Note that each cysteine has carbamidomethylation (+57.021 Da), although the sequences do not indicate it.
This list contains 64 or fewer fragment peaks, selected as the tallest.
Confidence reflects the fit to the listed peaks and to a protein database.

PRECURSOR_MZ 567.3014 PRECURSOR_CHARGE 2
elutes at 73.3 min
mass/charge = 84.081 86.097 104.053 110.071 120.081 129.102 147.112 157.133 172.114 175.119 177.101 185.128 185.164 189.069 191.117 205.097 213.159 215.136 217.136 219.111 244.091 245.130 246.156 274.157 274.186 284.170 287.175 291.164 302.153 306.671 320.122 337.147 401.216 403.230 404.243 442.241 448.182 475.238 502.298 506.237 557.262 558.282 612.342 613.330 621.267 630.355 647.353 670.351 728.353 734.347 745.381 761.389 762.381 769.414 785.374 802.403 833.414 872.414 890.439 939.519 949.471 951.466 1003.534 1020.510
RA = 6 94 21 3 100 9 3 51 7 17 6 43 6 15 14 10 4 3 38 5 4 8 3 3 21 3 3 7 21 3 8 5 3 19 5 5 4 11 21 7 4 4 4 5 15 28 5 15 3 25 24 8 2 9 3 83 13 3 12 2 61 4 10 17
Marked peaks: 175.119 is y1+; 274.186 is y2+; 403.230 is y3+; 502.298 is y4+; 630.355 is y5+; 745.381 is y6+; 802.403 is y7+; 949.471 is y8+; 475.238 is y8++; 1020.510 is y9+; 185.128 is b2+; 612.342 is y5-H2O+; 613.330 is y5-NH3+; 728.353 is y6-NH3+; 785.374 is y7-NH3+; 157.133 is a2+; 177.101 is int. FG-CO; 191.117 is int. AF-CO; 205.097 is int. FG; 219.111 is int. AF; 244.091 is int. DQ; 320.122 is int. FGD; 448.182 is int. FGDQ; 86.097 is imm. L/I; 120.081 is imm. F
Sequence: LAFGDQVEVR
Posterior probability: 99%
Other possibilities: nothing close
Modified residues: none
Chemical formula: C50H80N14O16
Calculated monoisotopic mass: 1132.5877 Da
Precursor mass error: +0.5 ppm
Matched intensity: 67%
Bond coverage: 9 of 9
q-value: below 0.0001
Precursor neutral mass: 1132.588 Da
Stretches of unproven order: none

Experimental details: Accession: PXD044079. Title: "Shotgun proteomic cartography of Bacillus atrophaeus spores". In terms of species, the sample is from Bacillus atrophaeus ATCC 9372. Conditions of this sample: strain: ATCC 9372; material: spores; extract: SDS-PAGE single band, trypsin digest. Digestion enzyme: trypsin. Data were collected on Q Exactive HF.